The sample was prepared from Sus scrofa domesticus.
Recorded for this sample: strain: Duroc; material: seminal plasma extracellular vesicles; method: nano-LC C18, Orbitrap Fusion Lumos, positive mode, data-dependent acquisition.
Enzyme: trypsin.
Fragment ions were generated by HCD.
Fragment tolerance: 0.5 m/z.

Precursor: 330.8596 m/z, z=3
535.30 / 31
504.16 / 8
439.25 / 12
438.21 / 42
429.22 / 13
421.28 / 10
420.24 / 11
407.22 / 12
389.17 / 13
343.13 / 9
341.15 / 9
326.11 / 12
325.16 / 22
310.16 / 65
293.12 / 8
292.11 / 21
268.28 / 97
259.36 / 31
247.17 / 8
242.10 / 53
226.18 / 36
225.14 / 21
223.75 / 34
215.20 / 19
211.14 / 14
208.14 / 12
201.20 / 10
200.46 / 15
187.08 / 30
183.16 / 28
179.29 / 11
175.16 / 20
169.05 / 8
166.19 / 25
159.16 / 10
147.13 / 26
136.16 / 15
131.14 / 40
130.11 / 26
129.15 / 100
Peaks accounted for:
y1-H2O 129.15
y4^2 268.28
y2 310.16
b2 242.10
y3 438.21
y4 535.30
y1 147.13
y2-H2O 292.11
b2-NH3 225.14
imm. Y 136.16
y3-H2O 420.24
b3 or b6^2 341.15
Sequences that fit:
  LQVDPKYK | 99%
Elemental formula: C46H75N11O13; Intensity explained: 50%; Bonds covered: 5 of 7; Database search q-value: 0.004; Cleavage: one end was not made by the enzyme; Residues the ladder does not order: L1-Q2, V3-D4